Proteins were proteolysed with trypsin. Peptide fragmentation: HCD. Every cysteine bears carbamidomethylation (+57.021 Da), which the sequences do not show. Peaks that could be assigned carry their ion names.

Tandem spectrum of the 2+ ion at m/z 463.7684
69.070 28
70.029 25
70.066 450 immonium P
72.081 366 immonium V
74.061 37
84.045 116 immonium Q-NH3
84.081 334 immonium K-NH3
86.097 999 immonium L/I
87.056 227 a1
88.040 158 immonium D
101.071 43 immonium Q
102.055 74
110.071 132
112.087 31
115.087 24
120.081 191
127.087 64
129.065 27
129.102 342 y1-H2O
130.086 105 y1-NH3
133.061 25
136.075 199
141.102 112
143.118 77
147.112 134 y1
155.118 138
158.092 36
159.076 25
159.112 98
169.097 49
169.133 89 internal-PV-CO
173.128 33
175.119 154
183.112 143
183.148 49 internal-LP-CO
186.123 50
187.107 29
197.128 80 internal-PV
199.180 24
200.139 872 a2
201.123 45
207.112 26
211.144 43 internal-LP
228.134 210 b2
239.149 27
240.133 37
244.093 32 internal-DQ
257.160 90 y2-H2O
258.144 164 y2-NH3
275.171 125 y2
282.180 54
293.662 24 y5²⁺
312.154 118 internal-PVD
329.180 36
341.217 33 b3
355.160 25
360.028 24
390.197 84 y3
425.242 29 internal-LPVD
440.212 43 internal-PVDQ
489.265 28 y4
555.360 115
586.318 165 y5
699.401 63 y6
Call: NILPVDQK
Probability: 99%
Could also be: nothing close
Formula: C41H71N11O13
Theoretical neutral mass: 925.5233 Da
Bonds covered: 6 of 7
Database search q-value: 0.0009
Observed mass: 925.522 Da
Stretches of unproven order: N1-I2